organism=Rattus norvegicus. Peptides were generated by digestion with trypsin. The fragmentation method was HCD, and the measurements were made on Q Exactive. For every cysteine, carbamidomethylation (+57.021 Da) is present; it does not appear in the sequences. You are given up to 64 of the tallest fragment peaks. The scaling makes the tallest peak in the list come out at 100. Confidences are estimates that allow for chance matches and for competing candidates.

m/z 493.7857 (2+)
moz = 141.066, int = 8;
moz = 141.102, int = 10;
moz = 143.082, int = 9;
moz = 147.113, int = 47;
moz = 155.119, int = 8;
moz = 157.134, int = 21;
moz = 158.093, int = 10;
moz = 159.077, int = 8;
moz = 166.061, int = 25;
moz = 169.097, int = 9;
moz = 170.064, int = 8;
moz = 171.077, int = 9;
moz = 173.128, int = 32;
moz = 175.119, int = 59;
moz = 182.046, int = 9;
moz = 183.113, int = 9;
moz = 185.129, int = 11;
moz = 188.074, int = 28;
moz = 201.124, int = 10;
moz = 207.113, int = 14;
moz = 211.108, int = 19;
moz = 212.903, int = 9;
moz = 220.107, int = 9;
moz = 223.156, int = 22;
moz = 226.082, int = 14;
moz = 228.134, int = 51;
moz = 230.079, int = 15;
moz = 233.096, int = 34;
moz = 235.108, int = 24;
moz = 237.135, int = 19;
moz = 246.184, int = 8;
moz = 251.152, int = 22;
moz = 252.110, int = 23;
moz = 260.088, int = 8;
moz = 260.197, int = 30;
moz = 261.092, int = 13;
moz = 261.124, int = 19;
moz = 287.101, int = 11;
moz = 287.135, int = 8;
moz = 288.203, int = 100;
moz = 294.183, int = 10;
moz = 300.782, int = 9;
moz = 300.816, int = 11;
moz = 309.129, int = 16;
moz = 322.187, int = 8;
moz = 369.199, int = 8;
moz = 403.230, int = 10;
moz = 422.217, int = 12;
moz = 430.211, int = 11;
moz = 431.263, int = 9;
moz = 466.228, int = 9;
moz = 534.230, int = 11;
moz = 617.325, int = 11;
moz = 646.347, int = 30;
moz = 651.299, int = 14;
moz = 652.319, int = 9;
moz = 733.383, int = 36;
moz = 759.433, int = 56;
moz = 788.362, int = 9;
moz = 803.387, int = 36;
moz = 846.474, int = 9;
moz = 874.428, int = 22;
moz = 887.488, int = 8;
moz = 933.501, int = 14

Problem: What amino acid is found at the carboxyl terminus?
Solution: K = lysine.

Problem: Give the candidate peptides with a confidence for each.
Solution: {"VQLNTANVK": 0.99}

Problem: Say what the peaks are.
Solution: 147.11 = y1, 246.18 = y2, 431.26 = y4, 646.35 = y6, 759.43 = y7, 887.49 = y8, 228.13 = b2, 211.11 = b2-NH3
Probable co-eluting peptide: MENGDSLSDKDLR (3+), giving 175.12 = y1, 261.09 = b2, 288.20 = y2, 403.23 = y3, 733.38 = y6, 846.47 = y7, 933.50 = y8